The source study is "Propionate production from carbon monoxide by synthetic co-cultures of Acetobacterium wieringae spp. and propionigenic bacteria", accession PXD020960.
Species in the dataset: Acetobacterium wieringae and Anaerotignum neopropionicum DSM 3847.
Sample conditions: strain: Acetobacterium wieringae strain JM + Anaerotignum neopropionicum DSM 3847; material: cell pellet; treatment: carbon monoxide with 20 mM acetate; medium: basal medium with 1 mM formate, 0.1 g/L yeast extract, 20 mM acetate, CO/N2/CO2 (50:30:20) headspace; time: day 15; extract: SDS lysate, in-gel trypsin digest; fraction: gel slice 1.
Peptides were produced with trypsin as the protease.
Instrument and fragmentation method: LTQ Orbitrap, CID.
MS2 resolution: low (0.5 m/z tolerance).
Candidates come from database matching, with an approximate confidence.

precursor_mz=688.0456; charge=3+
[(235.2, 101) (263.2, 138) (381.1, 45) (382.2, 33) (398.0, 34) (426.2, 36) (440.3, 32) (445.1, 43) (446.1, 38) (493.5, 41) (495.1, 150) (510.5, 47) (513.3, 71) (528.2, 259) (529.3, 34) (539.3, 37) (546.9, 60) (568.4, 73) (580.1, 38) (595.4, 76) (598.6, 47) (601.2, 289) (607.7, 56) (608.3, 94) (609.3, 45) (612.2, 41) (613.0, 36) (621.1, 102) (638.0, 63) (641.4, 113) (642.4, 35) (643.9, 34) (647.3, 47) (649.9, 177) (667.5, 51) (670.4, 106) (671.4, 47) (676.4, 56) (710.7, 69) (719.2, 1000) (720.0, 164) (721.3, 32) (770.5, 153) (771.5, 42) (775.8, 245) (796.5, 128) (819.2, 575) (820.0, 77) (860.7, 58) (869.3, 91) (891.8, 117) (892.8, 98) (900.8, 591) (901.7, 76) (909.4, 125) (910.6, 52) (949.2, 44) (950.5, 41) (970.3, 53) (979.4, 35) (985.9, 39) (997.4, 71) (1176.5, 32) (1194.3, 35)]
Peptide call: DFYSIPVKDKVELPIGNK
Match confidence: 99%
PTMs: none | Chemical formula: C96H152N22O28 | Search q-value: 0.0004 | Organism: Anaerotignum neopropionicum | Precursor neutral mass: 2061.115 Da
Peak assignments: 719.2: y(13)^2, 900.8: y(16)^2, 819.2: y(15)^2, 528.2: y(5), 775.8: y(14)^2, 649.9: y(17)^3, 770.5: y(7), 263.2: b(2), 891.8: y(16)-H2O^2, 641.4: y(6), 670.4: y(12)^2, 621.1: y(11)^2, 235.2: a(2), 608.3: b(5)-H2O, 513.3: b(4), 609.3: b(5)-H2O isotope, 771.5: y(7) isotope, 950.5: b(8), 426.2: b(3), 642.4: y(6) isotope, 529.3: y(5) isotope